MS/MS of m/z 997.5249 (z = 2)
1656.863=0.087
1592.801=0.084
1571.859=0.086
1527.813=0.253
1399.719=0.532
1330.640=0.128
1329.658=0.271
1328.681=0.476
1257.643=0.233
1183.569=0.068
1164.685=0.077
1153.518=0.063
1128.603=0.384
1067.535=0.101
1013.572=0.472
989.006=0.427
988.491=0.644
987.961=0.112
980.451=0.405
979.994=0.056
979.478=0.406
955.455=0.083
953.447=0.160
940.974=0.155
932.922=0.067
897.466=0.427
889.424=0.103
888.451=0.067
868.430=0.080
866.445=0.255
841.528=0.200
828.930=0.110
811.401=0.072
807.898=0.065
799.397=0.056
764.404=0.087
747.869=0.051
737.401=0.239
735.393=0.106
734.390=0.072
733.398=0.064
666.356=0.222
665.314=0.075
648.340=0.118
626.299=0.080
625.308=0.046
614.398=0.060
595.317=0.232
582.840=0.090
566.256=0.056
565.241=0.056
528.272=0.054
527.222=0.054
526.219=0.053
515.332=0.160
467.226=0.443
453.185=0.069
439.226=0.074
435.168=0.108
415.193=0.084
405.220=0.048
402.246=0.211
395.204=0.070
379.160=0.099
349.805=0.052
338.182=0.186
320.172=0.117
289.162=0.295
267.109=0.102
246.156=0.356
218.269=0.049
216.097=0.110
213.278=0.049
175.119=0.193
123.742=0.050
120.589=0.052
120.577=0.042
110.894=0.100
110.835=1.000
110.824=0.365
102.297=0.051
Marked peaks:
* 175.119 = y1
* 289.162 = y3
* 402.246 = y4
* 515.332 = y5
* 614.398 = y6
* 841.528 = y8
* 1013.572 = y10
* 1128.603 = y11
* 1257.643 = y12
* 1328.681 = y13
* 1399.719 = y14
* 1527.813 = y15
* 764.404 = y15++
* 1656.863 = y16
* 828.930 = y16++
* 897.466 = y17++
* 940.974 = y18++
* 338.182 = b3
* 467.226 = b4
* 595.317 = b5
* 666.356 = b6
* 737.401 = b7
* 866.445 = b8
* 1153.518 = b11
* 1592.801 = b15
* 888.451 = y17-H2O++
* 320.172 = b3-H2O
* 648.340 = b6-H2O
* 989.006 = p-NH3++
* 267.109 = HE internal
* 395.204 = HEK internal
Best match: LSHEKAAEN(+0.98)GDNIVIIGGR
Assignment confidence: 99%
Modified residues: deamidation on N9; Chemical formula: C84H140N26O30; Calculated mass: 1993.0229 Da; Precursor mass error: +6.2 ppm; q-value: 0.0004; Protein's organism: Methanococcus maripaludis; Measured neutral mass: 1993.035 Da

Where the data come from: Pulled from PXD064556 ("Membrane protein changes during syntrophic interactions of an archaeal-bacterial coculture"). Organisms in this study: Nitratidesulfovibrio vulgaris str. Hildenborough and Methanococcus maripaludis S2. Sample details: treatment: monoculture; material: whole cells; medium: CCMA medium, anaerobic, 37 °C; time: stationary phase. The proteins underwent trypsin digestion. These are HCD spectra acquired on Orbitrap Exploris 480.